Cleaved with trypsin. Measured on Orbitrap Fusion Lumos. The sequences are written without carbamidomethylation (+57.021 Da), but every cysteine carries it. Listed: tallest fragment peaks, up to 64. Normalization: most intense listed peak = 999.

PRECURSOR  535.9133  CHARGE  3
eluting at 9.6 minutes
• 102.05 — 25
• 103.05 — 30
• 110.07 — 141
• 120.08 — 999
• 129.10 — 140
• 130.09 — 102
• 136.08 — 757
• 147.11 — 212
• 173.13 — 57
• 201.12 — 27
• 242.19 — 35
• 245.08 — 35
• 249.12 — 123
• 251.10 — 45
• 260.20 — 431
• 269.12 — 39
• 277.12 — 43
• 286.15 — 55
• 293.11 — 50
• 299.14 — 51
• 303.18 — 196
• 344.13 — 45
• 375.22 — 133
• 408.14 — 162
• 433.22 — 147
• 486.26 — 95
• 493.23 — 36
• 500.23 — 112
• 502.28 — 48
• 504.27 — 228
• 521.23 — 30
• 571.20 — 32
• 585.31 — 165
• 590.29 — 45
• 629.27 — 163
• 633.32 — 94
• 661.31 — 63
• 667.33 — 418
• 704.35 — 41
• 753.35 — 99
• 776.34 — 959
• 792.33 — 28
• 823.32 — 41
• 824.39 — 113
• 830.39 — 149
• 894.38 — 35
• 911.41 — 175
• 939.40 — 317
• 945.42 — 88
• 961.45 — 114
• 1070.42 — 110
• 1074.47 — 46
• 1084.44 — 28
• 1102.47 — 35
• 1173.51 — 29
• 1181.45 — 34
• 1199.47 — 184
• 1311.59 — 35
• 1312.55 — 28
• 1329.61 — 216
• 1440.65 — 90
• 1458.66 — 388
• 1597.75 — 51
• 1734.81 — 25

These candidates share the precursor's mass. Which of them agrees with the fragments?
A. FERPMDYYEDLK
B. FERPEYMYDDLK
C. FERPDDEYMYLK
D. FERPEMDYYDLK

Candidate A.

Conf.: high, 99%
Marked peaks:
ion	m/z
immonium E	102.05
immonium F	120.08
y1-H2O	129.10
y1-NH3	130.09
immonium Y	136.08
y1	147.11
y2-H2O	242.19
ED internal	245.08
a2	249.12
y2	260.20
b2	277.12
ER internal	286.15
YE internal	293.11
PMD internal	344.13
y3	375.22
YED internal	408.14
b3	433.22
y4-H2O	486.26
RPMD internal	500.23
y4	504.27
YEDL internal	521.23
DYYE internal	571.20
a5	633.32
b5	661.31
y5	667.33
b6	776.34
y6	830.39
a7	911.41
b7	939.40
y7	945.42
a8	1074.47
b8	1102.47
y9	1173.51
y10-H2O	1311.59
y10	1329.61
y11-H2O	1440.65
y11	1458.66